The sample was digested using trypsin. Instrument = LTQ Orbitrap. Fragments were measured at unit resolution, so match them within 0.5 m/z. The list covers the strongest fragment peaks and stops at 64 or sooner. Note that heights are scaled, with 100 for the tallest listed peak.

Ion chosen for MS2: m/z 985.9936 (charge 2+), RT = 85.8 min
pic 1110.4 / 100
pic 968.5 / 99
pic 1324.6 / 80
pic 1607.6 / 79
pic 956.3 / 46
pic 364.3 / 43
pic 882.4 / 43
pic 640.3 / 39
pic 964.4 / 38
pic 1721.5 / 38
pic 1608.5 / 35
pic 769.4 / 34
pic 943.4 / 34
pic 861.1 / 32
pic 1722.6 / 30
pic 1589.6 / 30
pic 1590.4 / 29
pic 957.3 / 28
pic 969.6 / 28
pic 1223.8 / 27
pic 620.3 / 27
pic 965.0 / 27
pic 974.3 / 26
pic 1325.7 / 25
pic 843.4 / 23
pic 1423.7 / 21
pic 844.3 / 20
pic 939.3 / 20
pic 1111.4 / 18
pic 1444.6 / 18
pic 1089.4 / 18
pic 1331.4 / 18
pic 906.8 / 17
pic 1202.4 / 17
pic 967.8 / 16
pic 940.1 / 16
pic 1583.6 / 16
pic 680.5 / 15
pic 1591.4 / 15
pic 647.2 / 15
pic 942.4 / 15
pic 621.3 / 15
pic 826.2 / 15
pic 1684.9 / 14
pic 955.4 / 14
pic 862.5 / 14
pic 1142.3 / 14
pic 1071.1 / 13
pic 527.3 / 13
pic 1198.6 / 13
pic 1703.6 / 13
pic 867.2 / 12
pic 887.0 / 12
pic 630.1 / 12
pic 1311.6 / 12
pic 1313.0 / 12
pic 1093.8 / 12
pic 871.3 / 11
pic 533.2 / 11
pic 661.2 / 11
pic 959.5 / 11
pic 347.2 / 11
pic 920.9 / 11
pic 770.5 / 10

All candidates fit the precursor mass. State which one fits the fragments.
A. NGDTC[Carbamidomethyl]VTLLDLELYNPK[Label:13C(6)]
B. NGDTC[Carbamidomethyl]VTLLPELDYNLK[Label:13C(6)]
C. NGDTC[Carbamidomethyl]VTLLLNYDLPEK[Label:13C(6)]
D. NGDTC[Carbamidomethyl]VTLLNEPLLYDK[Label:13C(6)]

Option A, NGDTC[Carbamidomethyl]VTLLDLELYNPK[Label:13C(6)].

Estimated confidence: near certain, 99%
Fragment ions:
- y(3), 364.3
- y(4), 527.3
- y(5), 640.3
- y(6), 769.4
- y(7), 882.4
- y(9), 1110.4
- y(10), 1223.8
- y(11), 1324.6
- y(12), 1423.7
- y(13), 1583.6
- y(14), 1684.9
- b(6), 647.2
- b(8), 861.1
- b(9), 974.3
- b(10), 1089.4
- b(11), 1202.4
- b(12), 1331.4
- b(13), 1444.6
- b(14), 1607.6
- b(15), 1721.5
- b(6)-NH3, 630.1
- b(9)-H2O, 956.3
- b(14)-H2O, 1589.6
- b(15)-H2O, 1703.6
- b(8)-H2O or y(14)^2, 843.4
- y(6) isotope, 770.5
- y(9) isotope, 1111.4
- y(11) isotope, 1325.7
- b(14)-H2O isotope, 1590.4
- b(14) isotope, 1608.5
- b(15) isotope, 1722.6